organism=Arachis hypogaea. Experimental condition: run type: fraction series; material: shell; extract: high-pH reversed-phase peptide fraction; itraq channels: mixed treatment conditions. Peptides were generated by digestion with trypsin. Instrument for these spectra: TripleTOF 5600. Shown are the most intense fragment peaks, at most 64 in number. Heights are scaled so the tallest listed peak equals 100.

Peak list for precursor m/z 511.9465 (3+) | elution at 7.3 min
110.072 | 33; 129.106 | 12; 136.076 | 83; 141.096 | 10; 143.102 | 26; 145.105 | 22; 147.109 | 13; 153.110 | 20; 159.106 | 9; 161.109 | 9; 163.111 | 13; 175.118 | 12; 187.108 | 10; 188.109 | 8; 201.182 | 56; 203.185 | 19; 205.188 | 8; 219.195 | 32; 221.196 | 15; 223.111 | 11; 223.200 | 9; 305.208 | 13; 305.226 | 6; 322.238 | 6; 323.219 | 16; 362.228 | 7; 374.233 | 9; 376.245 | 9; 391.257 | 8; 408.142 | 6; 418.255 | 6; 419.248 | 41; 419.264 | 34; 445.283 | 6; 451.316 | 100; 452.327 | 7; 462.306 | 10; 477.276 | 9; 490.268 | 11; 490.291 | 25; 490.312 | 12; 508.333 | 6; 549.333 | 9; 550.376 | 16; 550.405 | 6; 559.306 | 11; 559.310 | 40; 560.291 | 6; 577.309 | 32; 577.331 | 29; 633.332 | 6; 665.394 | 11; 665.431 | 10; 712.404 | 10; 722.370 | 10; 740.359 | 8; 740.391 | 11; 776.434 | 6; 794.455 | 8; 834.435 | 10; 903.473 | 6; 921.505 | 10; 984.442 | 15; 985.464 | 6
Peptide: [iTRAQ8plex]-NASYEDVK[iTRAQ8plex] - 99%
Modifications: an iTRAQ 8-plex tag on the N-terminus and an iTRAQ 8-plex tag on K8
Formula: C53[13C]14H108N16[15N]2O22
Monoisotopic mass: 1532.8296 Da
Mass error: -7.8 ppm
Matched intensity: 40%
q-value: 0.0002
Measured neutral mass: 1532.818 Da
Order taken from the database: E5-D6
Assignments: 451.32 -> y1 +K[iTRAQ8plex] | 550.38 -> y2 +V | 794.46 -> y4 +ED | 419.25 -> b1 +[iTRAQ8plex]-N | 490.29 -> b2 +A | 577.33 -> b3 +S | 740.39 -> b4 +Y | 984.44 -> b6 +ED | 776.43 -> y4-H2O | 559.31 -> b3-H2O | 560.29 -> b3-NH3 | 722.37 -> b4-H2O | 391.26 -> a1 | 462.31 -> a2 | 549.33 -> a3 | 408.14 -> int. YED | 136.08 -> Y immonium